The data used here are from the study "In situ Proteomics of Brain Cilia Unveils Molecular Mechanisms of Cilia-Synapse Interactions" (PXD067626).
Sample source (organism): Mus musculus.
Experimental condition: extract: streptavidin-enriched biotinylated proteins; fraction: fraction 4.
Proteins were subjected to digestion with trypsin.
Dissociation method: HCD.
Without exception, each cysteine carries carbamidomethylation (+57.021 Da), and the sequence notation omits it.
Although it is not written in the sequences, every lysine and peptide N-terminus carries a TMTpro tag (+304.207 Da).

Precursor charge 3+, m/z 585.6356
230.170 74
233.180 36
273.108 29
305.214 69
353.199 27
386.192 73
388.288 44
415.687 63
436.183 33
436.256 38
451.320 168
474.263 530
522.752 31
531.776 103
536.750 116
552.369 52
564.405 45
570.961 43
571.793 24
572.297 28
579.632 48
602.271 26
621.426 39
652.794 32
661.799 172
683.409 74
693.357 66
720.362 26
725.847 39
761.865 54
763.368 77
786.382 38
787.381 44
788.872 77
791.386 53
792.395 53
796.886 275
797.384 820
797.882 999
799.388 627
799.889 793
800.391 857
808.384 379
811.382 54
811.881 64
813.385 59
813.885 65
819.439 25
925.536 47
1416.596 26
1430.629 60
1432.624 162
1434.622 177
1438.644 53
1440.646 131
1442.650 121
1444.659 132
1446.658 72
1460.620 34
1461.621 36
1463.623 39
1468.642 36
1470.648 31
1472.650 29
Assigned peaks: 305.214 is whole tag, 436.256 is b1, 451.320 is y1, 474.263 is y5^2, 531.776 is y6^2, 552.369 is y2, 579.632 is prec-H2O^3, 683.409 is y3, 693.357 is b3, 808.384 is b4
Ranking:
#1 MQEDIEMTK and a sodium ion in place of a proton (+21.982 Da), position not fixed by the fragments	fairly confident, 90%
Observed mass: 1753.885 Da